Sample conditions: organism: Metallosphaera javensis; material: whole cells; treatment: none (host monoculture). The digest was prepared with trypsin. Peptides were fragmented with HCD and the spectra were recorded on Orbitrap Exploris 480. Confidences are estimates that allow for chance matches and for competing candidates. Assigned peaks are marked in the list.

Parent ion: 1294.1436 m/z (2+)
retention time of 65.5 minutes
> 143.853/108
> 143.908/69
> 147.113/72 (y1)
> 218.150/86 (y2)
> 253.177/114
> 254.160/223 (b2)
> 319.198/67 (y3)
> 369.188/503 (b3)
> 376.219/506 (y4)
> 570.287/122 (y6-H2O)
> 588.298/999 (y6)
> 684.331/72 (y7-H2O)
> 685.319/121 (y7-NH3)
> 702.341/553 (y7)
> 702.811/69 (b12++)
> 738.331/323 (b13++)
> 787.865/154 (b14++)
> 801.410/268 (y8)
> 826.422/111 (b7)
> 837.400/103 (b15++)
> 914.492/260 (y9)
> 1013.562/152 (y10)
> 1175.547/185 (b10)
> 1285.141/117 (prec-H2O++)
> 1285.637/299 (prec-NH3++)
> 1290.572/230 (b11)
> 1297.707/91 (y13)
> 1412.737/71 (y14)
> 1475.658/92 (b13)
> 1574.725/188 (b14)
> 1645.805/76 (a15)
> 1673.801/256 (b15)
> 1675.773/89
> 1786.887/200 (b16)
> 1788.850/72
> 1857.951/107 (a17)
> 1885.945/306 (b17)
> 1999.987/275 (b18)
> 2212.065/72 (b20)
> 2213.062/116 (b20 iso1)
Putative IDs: {"RPDGTWISFDDNAVVIVNPDGTAK": 0.99}
Modified residues: none
Error: +0.5 ppm
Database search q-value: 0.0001
Stretches of unproven order: R1-P2, G4-I7, S8-D10, P19-D20